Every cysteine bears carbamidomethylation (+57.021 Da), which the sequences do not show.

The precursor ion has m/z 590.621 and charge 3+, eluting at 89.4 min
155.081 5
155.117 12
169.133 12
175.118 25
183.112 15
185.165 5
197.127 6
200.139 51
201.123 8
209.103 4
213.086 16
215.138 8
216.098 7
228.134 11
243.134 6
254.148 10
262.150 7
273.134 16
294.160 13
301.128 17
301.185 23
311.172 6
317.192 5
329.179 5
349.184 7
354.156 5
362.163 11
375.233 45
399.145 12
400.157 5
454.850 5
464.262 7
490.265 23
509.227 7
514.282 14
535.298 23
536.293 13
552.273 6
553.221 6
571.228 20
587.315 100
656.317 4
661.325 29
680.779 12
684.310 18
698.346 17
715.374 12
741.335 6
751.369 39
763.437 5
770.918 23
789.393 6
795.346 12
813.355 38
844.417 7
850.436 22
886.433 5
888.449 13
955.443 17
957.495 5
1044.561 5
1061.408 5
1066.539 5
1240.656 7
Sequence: TCHTAIELEQPDISR
Posterior probability: 0.99
Intensity explained: 46%
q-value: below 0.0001
Source protein: Transcriptional regulator np20 (np20, Q9HT74)
Protein positions: 120-134
Protein's organism: Pseudomonas aeruginosa
Stretches of unproven order: T1-H3, T4-A5
Marked peaks:
155.081 5 ?
155.117 12 ?
169.133 12 ?
175.118 25 y1
183.112 15 IS-H2O internal
185.165 5 ?
197.127 6 ?
200.139 51 ?
201.123 8 IS internal
209.103 4 ?
213.086 16 PD internal
215.138 8 IE-CO internal
216.098 7 ?
228.134 11 ?
243.134 6 IE internal
254.148 10 ?
262.150 7 y2
273.134 16 ?
294.160 13 y5^2+
301.128 17 ?
301.185 23 ?
311.172 6 ?
317.192 5 ?
329.179 5 ?
349.184 7 y6-H2O^2+
354.156 5 ?
362.163 11 ?
375.233 45 y3
399.145 12 b3
400.157 5 ?
454.850 5 ?
464.262 7 ?
490.265 23 y4
509.227 7 ?
514.282 14 ?
535.298 23 ?
536.293 13 ?
552.273 6 ?
553.221 6 b5-H2O
571.228 20 b5
587.315 100 y5
656.317 4 a6
661.325 29 ?
680.779 12 ?
684.310 18 b6
698.346 17 y6-NH3
715.374 12 y6
741.335 6 ?
751.369 39 ?
763.437 5 ?
770.918 23 ?
789.393 6 ?
795.346 12 b7-H2O
813.355 38 b7
844.417 7 y7
850.436 22 ?
886.433 5 ?
888.449 13 ?
955.443 17 ?
957.495 5 y8
1044.561 5 ?
1061.408 5 ?
1066.539 5 ?
1240.656 7 ?

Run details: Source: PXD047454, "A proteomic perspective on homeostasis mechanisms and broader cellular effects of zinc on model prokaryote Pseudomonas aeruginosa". Sampled organism(s): Pseudomonas aeruginosa PAO1. Sample details: material: cells; medium: M9 minimal medium; time: 16 h (mid-log phase). Digestion: trypsin. The instrument used was Q Exactive.